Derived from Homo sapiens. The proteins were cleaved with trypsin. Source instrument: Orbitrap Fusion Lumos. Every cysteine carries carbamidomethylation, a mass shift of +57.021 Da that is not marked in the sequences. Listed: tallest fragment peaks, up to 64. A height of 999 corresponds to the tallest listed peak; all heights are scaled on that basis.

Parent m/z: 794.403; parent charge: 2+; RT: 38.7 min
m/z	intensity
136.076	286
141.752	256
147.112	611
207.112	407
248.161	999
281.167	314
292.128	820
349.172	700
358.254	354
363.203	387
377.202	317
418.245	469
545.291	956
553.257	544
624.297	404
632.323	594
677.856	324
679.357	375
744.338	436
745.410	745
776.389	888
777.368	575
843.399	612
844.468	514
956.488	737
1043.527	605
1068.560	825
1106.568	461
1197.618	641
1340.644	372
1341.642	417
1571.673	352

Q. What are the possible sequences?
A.
- AYGVESHVLSPAETK (0.99)

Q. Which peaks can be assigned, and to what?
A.
248.161	y2
545.291	y5
1068.560	y10
292.128	b3
745.410	y7
956.488	b9
1197.618	y11
843.399	b8
147.112	y1
1043.527	b10
632.323	y6
844.468	y8
744.338	b7
1341.642	b13 13C
207.112	a2
1340.644	b13
377.202	y3
136.076	Imm-Y

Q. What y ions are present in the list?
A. y1, y2, y3, y5, y6, y7, y8, y10 and y11.

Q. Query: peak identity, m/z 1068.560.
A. m/z 1068.560 is due to y10, that is, the last 10 residues (SHVLSPAETK), charge 1+.

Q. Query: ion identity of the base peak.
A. The ion at m/z 248.161 is y2, corresponding to the last 2 residues (TK), charge 1+.

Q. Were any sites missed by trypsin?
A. None present.